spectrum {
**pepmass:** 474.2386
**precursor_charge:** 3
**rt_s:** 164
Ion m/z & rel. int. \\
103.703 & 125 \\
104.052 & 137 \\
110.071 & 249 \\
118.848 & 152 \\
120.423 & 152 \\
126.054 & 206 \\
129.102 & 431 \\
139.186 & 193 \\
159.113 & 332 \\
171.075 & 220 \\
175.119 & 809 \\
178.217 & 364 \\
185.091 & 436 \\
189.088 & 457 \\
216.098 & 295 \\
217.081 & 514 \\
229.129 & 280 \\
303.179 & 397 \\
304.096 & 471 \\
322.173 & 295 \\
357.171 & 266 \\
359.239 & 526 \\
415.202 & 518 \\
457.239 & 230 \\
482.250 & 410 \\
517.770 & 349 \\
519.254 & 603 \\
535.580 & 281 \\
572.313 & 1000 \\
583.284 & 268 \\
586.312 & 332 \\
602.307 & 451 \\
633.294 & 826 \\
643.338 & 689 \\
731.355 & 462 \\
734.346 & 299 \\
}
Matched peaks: {"y1": 175.119, "y2": 303.179, "y4": 519.254, "b5": 586.312, "y5": 633.294, "y6": 734.346}
Top candidate: KSQEITTNSEQR (prob. 99%)
Elemental formula: C56H97N19O24; Share of listed intensity explained: 23%; Bonds covered: 6 of 11; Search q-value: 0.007; Precursor neutral mass: 1419.694 Da; Order not fixed by the main ion series: K1-I5, S9-E10

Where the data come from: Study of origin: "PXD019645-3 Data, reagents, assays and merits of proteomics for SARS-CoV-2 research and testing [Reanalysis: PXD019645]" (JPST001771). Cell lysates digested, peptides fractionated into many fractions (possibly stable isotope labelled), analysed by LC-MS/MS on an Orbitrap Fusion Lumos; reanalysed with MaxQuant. The protease used was trypsin. Recorded on Orbitrap Fusion Lumos.